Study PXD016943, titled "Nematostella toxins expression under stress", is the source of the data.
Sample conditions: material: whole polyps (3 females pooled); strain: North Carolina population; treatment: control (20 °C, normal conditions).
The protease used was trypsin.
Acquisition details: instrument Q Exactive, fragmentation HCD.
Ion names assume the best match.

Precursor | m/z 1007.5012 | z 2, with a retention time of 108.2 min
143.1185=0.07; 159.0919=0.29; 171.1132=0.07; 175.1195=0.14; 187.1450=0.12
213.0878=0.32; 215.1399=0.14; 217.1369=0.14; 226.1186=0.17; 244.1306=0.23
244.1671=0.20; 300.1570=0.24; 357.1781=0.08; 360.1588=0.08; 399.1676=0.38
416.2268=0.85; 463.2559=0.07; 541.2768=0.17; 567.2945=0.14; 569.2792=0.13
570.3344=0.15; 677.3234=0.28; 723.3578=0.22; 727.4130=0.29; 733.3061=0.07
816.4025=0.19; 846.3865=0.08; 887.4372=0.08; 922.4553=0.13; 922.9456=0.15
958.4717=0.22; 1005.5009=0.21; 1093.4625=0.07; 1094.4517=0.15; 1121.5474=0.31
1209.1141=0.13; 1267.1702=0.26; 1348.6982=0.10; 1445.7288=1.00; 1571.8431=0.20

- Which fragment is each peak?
  a2 (143.1185), imm. W (159.0919), b2 (171.1132), y1 (175.1195), int TI-CO (187.1450), int PD (213.0878), int TI (215.1399), int PDW (399.1676), y4 (416.2268), a5 (541.2768), b5 (569.2792), b7 (723.3578), y7 (727.4130), y15++ (816.4025), y8 (887.4372), y17++ (922.4553), y9 (958.4717), y10 (1121.5474), y14 (1445.7288)

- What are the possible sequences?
  VAPDWPGGIYAC(cam)PTIPGSR
Confidence in the match: 99%

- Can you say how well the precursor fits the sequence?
  Computed m/z 1007.4962, giving +5.0 ppm error.

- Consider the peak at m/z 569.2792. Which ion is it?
  You are looking at b5 at m/z 569.2792, which corresponds to the first 5 residues (VAPDW), charge 1+.